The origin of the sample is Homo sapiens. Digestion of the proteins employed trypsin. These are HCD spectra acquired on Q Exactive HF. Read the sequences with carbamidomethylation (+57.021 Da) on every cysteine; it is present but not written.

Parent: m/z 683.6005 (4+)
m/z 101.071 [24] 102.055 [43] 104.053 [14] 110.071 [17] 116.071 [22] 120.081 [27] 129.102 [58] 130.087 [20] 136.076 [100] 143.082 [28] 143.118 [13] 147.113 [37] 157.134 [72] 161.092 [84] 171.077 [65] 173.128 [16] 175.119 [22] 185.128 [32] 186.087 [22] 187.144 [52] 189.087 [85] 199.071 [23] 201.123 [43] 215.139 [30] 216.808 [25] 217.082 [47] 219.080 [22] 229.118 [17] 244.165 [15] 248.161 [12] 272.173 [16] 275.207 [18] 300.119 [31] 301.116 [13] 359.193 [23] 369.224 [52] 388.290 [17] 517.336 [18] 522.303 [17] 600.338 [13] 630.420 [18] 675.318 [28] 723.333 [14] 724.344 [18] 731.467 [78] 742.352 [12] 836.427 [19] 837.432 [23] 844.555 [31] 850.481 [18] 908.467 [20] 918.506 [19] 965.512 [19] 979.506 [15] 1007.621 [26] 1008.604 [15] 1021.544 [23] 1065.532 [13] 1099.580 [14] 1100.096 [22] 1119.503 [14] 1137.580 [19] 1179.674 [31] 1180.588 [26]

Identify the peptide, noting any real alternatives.
TSESEGVILHGEGQQGDYITLELKK [high, 99%]

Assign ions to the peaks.
101.071 = imm(Q), 102.055 = imm(E), 110.071 = imm(H), 129.102 = y(1)-18, 130.087 = y(1)-17, 136.076 = imm(Y), 147.113 = y(1), 161.092 = a(2), 171.077 = b(2)-18, 189.087 = b(2), 275.207 = y(2), 300.119 = b(3)-18, 301.116 = internal-QGD, 388.290 = y(3), 517.336 = y(4), 630.420 = y(5), 731.467 = y(6), 844.555 = y(7), 908.467 = y(16)^2, 1007.621 = y(8), 1021.544 = y(18)^2, 1099.580 = y(20)^2, 1179.674 = y(10)